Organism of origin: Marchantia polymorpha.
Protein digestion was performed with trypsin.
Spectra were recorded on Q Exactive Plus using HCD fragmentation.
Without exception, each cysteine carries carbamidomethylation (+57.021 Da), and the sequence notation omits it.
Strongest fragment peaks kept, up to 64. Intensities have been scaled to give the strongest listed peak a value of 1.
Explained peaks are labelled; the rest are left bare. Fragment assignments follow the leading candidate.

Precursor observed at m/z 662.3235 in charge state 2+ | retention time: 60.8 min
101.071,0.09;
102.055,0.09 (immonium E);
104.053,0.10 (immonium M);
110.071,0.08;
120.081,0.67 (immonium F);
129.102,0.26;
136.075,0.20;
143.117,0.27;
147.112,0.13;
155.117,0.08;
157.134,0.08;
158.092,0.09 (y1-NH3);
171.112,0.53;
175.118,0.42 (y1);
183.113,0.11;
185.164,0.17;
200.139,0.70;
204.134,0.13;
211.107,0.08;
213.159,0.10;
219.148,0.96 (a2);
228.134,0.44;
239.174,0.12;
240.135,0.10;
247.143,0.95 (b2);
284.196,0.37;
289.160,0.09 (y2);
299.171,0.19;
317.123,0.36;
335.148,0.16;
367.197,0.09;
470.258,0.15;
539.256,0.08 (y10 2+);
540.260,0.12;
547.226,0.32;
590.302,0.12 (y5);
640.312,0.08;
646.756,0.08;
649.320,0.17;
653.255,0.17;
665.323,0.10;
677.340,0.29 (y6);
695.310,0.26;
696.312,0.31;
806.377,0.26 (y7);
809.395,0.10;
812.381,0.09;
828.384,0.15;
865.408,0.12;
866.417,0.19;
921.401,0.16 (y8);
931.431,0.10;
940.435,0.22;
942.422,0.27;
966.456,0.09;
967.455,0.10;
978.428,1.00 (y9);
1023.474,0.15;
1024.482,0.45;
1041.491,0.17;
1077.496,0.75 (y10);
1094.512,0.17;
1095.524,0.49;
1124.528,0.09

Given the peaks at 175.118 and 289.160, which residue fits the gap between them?
Observed 114.042, residue mass 114.043, matched to asparagine (N).

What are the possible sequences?
1. VFVGDESGMINR (very strong, 99%)